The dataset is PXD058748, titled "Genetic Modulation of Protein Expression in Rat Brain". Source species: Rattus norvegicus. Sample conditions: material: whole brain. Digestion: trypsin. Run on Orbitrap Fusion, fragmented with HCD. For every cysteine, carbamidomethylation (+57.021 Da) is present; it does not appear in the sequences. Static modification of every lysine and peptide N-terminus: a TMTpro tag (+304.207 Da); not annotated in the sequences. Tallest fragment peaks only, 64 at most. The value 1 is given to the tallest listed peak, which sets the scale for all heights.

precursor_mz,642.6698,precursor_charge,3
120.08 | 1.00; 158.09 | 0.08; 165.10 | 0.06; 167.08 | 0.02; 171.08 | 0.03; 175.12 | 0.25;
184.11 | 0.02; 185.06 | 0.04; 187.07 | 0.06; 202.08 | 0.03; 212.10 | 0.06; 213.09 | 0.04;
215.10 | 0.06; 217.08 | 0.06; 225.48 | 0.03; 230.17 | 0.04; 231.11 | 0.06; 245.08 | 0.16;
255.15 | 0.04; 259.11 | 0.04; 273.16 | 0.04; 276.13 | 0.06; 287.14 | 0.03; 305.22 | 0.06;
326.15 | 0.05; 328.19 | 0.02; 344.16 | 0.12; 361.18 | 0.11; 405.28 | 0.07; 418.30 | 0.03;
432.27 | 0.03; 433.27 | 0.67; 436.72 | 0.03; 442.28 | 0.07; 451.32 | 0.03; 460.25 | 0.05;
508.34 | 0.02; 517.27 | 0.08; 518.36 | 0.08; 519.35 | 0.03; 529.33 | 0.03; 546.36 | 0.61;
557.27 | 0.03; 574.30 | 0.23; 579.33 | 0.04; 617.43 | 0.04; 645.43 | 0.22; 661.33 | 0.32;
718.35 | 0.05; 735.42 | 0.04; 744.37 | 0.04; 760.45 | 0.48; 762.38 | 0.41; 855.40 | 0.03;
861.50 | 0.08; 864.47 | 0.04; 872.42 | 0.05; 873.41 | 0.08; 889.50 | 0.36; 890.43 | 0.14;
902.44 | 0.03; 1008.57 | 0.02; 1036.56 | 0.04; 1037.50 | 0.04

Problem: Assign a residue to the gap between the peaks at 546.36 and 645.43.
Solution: The spacing comes out at 99.07. That corresponds to valine (V), residue mass 99.07.

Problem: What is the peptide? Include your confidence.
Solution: QLVDEFQTSGGVGER
P(correct): 99%

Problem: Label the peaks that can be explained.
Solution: 120.08 = immonium F; 158.09 = y1-NH3; 175.12 = y1; 187.07 = int. GE; 202.08 = int. SGG; 215.10 = int. VD; 217.08 = int. DE-CO; 245.08 = int. DE; 276.13 = int. FQ; 287.14 = y2-NH3; 305.22 = whole tag; 328.19 = int. LVD; 344.16 = y3-NH3; 361.18 = y3; 405.28 = a1; 433.27 = b1; 436.72 = y9-H2O++; 460.25 = y4; 517.27 = y5; 518.36 = a2; 529.33 = b2-NH3; 546.36 = b2; 557.27 = y6-NH3; 574.30 = y6; 617.43 = a3; 645.43 = b3; 661.33 = y7; 744.37 = y8-H2O; 760.45 = b4; 762.38 = y8; 861.50 = a5; 872.42 = y9-H2O; 873.41 = y9-NH3; 889.50 = b5; 890.43 = y9; 1008.57 = a6; 1036.56 = b6; 1037.50 = y10

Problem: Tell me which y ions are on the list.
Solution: y1, y3, y4, y5, y6, y7, y8, y9 and y10.